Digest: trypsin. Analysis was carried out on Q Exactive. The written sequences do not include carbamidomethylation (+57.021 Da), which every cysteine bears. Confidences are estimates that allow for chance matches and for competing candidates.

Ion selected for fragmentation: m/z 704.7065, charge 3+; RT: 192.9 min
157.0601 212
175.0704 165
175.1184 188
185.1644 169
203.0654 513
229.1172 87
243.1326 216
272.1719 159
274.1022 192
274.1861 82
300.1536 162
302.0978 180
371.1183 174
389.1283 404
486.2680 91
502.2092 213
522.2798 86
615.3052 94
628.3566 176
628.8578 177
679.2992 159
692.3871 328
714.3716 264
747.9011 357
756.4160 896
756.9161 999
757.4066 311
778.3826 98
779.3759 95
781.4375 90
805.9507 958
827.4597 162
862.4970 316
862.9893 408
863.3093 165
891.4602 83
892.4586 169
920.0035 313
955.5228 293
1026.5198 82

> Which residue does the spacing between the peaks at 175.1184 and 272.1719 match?
A gap of 97.0535 fits proline (P), residue mass 97.0528.

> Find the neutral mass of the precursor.
Evaluating 3 × (m/z − 1.00728) gives 2111.098 Da.

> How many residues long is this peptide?
A total of 19 residues.

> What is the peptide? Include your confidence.
- SDADLVQQLVAEISSQRPR - 0.99

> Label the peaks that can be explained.
y13++ 13C at 756.9161, y14++ at 805.9507, y13++ at 756.4160, b2 at 203.0654, b4 at 389.1283, y13-NH3++ at 747.9011, y12++ at 692.3871, y15++ at 862.4970, y16++ at 920.0035, y17++ at 955.5228, internal EI at 243.1326, b5 at 502.2092, b3 at 274.1022, y1 at 175.1184, internal DAD at 302.0978, y11++ 13C at 628.8578, y11++ at 628.3566, b4-H2O at 371.1183, a2 at 175.0704, internal ADL at 300.1536, y2 at 272.1719, internal DL at 229.1172, y9++ at 522.2798, y9-NH3 at 1026.5198

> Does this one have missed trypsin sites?
No.